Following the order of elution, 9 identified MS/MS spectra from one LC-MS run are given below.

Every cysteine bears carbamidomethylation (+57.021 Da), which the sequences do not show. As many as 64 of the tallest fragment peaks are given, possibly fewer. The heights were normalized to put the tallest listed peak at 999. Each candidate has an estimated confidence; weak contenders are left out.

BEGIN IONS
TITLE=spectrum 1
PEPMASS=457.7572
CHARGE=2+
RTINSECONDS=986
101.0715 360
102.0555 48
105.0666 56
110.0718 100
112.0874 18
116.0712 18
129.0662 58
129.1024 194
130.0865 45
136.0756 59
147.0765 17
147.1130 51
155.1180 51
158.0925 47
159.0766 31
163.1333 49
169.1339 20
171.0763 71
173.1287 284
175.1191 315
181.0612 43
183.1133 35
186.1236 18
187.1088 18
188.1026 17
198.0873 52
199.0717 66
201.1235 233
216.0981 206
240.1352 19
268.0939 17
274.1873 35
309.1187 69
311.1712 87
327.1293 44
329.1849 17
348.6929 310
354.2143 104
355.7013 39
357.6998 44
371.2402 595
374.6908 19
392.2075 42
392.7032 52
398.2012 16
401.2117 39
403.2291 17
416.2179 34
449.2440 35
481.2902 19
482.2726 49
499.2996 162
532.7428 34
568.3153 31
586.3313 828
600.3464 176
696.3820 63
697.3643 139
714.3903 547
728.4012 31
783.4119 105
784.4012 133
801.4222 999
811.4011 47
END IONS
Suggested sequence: ISQSQPVR (confident)
Mods: none
Calculated mass: 913.4981 Da
Fragment matches:
  175.1191 y1
  274.1873 y2
  371.2402 y3
  499.2996 y4
  586.3313 y5
  714.3903 y6
  357.6998 y6^2
  801.4222 y7
  401.2117 y7^2
  201.1235 b2
  329.1849 b3
  416.2179 b4
  158.0925 y1-17
  354.2143 y3-17
  481.2902 y4-18
  482.2726 y4-17
  568.3153 y5-18
  696.3820 y6-18
  697.3643 y6-17
  348.6929 y6-18^2
  783.4119 y7-18
  784.4012 y7-17
  392.2075 y7-18^2
  392.7032 y7-17^2
  183.1133 b2-18
  311.1712 b3-18
  398.2012 b4-18
  173.1287 a2
  449.2440 parent-17^2
  188.1026 int(SQ-28)
  198.0873 int(SQ-18)
  216.0981 int(SQ)
  101.0715 Imm-Q
  112.0874 Imm-R-17

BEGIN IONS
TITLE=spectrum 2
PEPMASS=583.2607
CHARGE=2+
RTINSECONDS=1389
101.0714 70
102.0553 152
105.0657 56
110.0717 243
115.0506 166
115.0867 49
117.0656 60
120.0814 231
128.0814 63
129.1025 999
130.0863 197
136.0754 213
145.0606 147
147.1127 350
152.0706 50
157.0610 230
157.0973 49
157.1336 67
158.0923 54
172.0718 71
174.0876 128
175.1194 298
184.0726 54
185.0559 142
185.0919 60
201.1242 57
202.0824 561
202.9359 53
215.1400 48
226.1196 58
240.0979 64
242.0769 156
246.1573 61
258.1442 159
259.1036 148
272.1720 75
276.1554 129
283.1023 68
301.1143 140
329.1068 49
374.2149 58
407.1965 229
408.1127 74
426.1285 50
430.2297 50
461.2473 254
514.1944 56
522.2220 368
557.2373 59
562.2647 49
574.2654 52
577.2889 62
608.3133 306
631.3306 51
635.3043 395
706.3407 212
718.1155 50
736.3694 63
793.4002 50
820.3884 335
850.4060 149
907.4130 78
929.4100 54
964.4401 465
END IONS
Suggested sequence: SNGSNALDMEK (confident)
Mods: none
Calculated mass: 1164.5081 Da
Fragment matches:
  147.1127 y1
  276.1554 y2
  407.1965 y3
  522.2220 y4
  635.3043 y5
  706.3407 y6
  820.3884 y7
  907.4130 y8
  964.4401 y9
  202.0824 b2
  259.1036 b3
  129.1025 y1-18
  130.0863 y1-17
  258.1442 y2-18
  184.0726 b2-18
  185.0559 b2-17
  242.0769 b3-17
  329.1068 b4-17
  514.1944 b6-17
  174.0876 a2
  117.0656 int(GS-28)
  145.0606 int(GS)
  172.0718 int(NG)
  102.0553 Imm-E

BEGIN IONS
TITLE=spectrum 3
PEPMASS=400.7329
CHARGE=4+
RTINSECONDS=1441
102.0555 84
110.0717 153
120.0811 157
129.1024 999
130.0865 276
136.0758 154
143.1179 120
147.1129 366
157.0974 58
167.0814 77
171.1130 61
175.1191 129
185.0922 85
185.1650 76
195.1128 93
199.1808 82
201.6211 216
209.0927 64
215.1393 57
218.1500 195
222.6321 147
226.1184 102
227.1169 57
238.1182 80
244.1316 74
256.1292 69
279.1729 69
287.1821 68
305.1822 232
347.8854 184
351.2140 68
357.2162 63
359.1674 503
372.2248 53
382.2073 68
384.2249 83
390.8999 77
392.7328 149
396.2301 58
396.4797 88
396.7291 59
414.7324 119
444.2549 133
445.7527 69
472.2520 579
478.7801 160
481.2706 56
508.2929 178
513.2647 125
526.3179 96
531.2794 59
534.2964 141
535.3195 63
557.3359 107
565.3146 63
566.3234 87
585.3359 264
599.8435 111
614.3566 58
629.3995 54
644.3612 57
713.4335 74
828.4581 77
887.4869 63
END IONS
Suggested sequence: SRDLIKDKIEPSAK (confident)
Mods: none
Calculated mass: 1598.8992 Da
Fragment matches:
  147.1129 y1
  218.1500 y2
  305.1822 y3
  201.6211 y4^2
  531.2794 y5
  644.3612 y6
  887.4869 y8
  508.2929 y9^2
  359.1674 b3
  472.2520 b4
  585.3359 b5
  713.4335 b6
  357.2162 b6^2
  828.4581 b7
  414.7324 b7^2
  478.7801 b8^2
  535.3195 b9^2
  599.8435 b10^2
  129.1024 y1-18
  130.0865 y1-17
  384.2249 y4-18
  513.2647 y5-18
  227.1169 b2-17
  526.3179 b9-18^2
  444.2549 a4
  396.2301 parent-18^4
  396.4797 parent-17^4
  157.0974 int(PS-28)
  167.0814 int(PS-18)
  185.0922 int(PS)
  238.1182 int(PSA-18)
  244.1316 int(KD)
  256.1292 int(PSA)
  372.2248 int(KDK)
  102.0555 Imm-E
  396.7291 parent-17^4 isotope

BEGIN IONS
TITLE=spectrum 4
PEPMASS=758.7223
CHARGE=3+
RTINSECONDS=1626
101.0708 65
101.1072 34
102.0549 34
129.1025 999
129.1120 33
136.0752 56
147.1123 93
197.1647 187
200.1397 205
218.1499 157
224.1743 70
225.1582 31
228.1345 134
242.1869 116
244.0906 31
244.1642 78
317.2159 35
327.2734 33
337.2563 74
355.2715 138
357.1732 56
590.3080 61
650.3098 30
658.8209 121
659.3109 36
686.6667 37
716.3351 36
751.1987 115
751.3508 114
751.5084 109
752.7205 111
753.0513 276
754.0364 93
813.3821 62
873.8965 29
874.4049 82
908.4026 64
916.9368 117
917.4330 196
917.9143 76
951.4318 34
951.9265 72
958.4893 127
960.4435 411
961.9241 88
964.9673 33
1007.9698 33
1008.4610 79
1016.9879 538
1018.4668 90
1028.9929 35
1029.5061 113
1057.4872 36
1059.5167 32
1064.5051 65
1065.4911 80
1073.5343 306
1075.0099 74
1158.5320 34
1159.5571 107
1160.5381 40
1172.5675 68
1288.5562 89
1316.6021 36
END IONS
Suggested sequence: KLISSSQVDQETGFNRHEAK (confident)
Mods: none
Calculated mass: 2273.1400 Da
Fragment matches:
  147.1123 y1
  218.1499 y2
  958.4893 y8
  1059.5167 y9
  658.8209 y11^2
  716.3351 y12^2
  916.9368 y16^2
  960.4435 y17^2
  1016.9879 y18^2
  1073.5343 y19^2
  242.1869 b2
  355.2715 b3
  1028.9929 b18^2
  1064.5051 b19^2
  129.1025 y1-18
  200.1397 y2-18
  650.3098 y11-17^2
  908.4026 y16-17^2
  951.4318 y17-18^2
  951.9265 y17-17^2
  1007.9698 y18-18^2
  1008.4610 y18-17^2
  224.1743 b2-18
  225.1582 b2-17
  337.2563 b3-18
  101.1072 a1
  327.2734 a3
  752.7205 parent-18^3
  753.0513 parent-17^3
  228.1345 int(QV)
  244.0906 int(DQ)
  101.0708 Imm-Q
  102.0549 Imm-E
  129.1120 Imm-R
  917.4330 y16^2 isotope

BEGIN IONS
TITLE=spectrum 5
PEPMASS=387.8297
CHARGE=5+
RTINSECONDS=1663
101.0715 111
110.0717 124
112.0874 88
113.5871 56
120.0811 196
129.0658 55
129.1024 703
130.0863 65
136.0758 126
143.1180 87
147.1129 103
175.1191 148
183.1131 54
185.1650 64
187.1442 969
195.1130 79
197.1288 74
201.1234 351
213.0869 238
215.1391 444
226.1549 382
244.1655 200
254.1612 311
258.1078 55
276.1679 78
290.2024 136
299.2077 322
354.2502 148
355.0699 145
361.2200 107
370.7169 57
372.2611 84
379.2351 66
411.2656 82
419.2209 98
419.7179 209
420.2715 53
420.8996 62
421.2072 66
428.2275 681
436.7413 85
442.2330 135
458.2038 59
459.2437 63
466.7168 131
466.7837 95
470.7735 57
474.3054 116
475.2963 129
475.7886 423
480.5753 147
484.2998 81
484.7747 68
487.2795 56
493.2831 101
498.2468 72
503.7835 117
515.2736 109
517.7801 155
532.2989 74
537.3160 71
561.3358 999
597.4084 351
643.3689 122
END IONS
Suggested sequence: RPNFKPDIQEIPKKPK (confident)
Mods: none
Calculated mass: 1934.1102 Da
Fragment matches:
  147.1129 y1
  244.1655 y2
  372.2611 y3
  597.4084 y5
  299.2077 y5^2
  420.2715 y7^2
  484.2998 y8^2
  254.1612 b2
  515.2736 b4
  643.3689 b5
  370.7169 b6^2
  428.2275 b7^2
  484.7747 b8^2
  129.1024 y1-18
  130.0863 y1-17
  226.1549 y2-18
  354.2502 y3-18
  411.2656 y7-18^2
  475.2963 y8-18^2
  475.7886 y8-17^2
  498.2468 b4-17
  419.2209 b7-18^2
  419.7179 b7-17^2
  487.2795 a4
  213.0869 int(PD)
  258.1078 int(QE)
  101.0715 Imm-Q
  112.0874 Imm-R-17
  120.0811 Imm-F

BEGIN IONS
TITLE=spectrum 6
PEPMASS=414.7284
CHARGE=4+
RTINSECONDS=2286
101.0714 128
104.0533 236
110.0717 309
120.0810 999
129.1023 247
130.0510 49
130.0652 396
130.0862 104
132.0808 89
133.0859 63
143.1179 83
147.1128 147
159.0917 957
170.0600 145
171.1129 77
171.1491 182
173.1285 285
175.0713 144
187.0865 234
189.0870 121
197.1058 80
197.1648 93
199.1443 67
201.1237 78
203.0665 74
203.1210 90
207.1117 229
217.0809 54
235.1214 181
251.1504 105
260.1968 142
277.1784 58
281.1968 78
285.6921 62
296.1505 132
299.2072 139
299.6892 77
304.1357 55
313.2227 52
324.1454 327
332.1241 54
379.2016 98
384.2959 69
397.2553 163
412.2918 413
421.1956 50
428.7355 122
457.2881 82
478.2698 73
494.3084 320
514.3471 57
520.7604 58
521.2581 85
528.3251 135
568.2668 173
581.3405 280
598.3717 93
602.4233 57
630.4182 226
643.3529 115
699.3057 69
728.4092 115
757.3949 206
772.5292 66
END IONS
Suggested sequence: KAVLWQDSFSPHLK (confident)
Mods: none
Calculated mass: 1654.8831 Da
Fragment matches:
  147.1128 y1
  260.1968 y2
  397.2553 y3
  494.3084 y4
  581.3405 y5
  728.4092 y6
  299.2072 b3
  412.2918 b4
  598.3717 b5
  299.6892 b5^2
  129.1023 y1-18
  130.0862 y1-17
  520.7604 y9-18^2
  521.2581 y9-17^2
  281.1968 b3-18
  384.2959 a4
  143.1179 int(AV-28)
  171.1129 int(AV)
  175.0713 int(DS-28)
  203.0665 int(DS)
  251.1504 int(HL)
  101.0714 Imm-Q
  110.0717 Imm-H
  120.0810 Imm-F
  159.0917 Imm-W

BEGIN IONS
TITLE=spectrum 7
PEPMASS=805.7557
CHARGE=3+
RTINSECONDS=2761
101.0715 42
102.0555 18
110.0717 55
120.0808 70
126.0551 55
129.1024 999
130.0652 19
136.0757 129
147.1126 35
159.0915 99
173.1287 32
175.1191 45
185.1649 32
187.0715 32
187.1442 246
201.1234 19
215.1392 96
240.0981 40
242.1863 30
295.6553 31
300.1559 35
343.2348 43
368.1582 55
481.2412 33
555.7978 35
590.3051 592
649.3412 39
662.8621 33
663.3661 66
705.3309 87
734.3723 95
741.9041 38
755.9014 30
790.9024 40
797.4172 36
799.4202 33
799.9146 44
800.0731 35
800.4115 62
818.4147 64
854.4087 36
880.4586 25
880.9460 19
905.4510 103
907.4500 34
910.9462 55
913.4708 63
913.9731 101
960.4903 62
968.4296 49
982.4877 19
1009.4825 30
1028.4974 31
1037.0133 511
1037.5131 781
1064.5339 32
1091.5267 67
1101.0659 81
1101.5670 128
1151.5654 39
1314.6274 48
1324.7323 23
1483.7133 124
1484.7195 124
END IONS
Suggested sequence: TLKPTDRPSSLGAWSLDPFNGR (fairly confident)
Mods: none
Calculated mass: 2414.2343 Da
Fragment matches:
  175.1191 y1
  590.3051 y5
  295.6553 y5^2
  705.3309 y6
  818.4147 y7
  905.4510 y8
  1091.5267 y9
  1037.0133 y19^2
  1101.0659 y20^2
  734.3723 y20^3
  215.1392 b2
  343.2348 b3
  1324.7323 b13
  662.8621 b13^2
  755.9014 b14^2
  799.4202 b15^2
  913.4708 b17^2
  800.4115 y7-18
  1028.4974 y19-17^2
  790.9024 b15-17^2
  187.1442 a2
  800.0731 parent-17^3
  173.1287 int(SL-28)
  201.1234 int(SL)
  242.1863 int(LK)
  120.0808 Imm-F
  159.0915 Imm-W
  799.9146 b15^2 isotope
  913.9731 b17^2 isotope
  1037.5131 y19^2 isotope
  1101.5670 y20^2 isotope

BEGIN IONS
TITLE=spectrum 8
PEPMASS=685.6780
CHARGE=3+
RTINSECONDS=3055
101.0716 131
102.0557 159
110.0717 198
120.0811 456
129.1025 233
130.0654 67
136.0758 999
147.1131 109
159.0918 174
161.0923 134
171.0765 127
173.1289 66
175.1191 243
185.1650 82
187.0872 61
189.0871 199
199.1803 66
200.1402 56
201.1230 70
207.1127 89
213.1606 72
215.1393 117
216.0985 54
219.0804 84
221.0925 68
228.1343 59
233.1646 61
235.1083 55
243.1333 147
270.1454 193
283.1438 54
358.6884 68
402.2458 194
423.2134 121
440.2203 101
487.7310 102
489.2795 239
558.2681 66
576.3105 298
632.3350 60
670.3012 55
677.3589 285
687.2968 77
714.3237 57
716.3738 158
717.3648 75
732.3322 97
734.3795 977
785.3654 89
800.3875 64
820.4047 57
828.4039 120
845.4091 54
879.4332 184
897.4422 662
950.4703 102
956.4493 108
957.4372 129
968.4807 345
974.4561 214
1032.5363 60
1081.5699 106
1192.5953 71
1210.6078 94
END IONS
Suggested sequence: TSVSGNWIEIAYGTSSGAVR (confident)
Mods: none
Calculated mass: 2054.0069 Da
Fragment matches:
  175.1191 y1
  402.2458 y4
  489.2795 y5
  576.3105 y6
  677.3589 y7
  734.3795 y8
  897.4422 y9
  968.4807 y10
  1081.5699 y11
  1210.6078 y12
  189.0871 b2
  732.3322 b7
  845.4091 b8
  974.4561 b9
  716.3738 y8-18
  358.6884 y8-18^2
  879.4332 y9-18
  440.2203 y9-18^2
  950.4703 y10-18
  1192.5953 y12-18
  171.0765 b2-18
  270.1454 b3-18
  714.3237 b7-18
  956.4493 b9-18
  957.4372 b9-17
  161.0923 a2
  207.1127 int(AY-28)
  215.1393 int(IE-28)
  216.0985 int(SGA)
  221.0925 int(YG)
  228.1343 int(GAV)
  235.1083 int(AY)
  243.1333 int(IE)
  102.0557 Imm-E
  136.0758 Imm-Y
  159.0918 Imm-W

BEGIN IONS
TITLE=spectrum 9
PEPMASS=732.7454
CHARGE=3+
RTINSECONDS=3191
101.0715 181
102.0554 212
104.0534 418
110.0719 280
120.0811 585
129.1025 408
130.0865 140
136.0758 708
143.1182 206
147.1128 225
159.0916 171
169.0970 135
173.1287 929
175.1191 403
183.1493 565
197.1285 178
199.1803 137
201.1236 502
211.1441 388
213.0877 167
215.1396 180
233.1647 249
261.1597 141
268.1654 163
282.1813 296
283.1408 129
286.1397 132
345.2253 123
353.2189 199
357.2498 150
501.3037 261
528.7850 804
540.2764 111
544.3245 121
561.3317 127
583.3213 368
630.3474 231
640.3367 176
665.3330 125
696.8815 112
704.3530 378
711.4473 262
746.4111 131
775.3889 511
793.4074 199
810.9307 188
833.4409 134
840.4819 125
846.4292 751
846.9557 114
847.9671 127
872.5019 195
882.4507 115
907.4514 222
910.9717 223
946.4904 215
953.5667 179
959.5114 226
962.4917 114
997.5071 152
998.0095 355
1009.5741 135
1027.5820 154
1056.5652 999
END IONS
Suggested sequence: LTAINGTSLVGLPLAACQAAVR (fairly confident)
Mods: only the fixed ones
Calculated mass: 2195.2096 Da
Fragment matches:
  175.1191 y1
  345.2253 y3
  544.3245 y5
  704.3530 y6
  775.3889 y7
  846.4292 y8
  959.5114 y9
  1056.5652 y10
  528.7850 y10^2
  215.1396 b2
  1027.5820 b11
  197.1285 b2-18
  268.1654 b3-18
  1009.5741 b11-18
  282.1813 int(PLA)
  353.2189 int(PLAA)
  101.0715 Imm-Q

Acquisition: The material is from Homo sapiens. Experimental condition: strain: HEK293T; medium: DMEM with 10% fetal calf serum and 2 mM glutamine; method: Q Exactive, HCD, label-free. Proteins were proteolysed with trypsin. Fragmentation | HCD.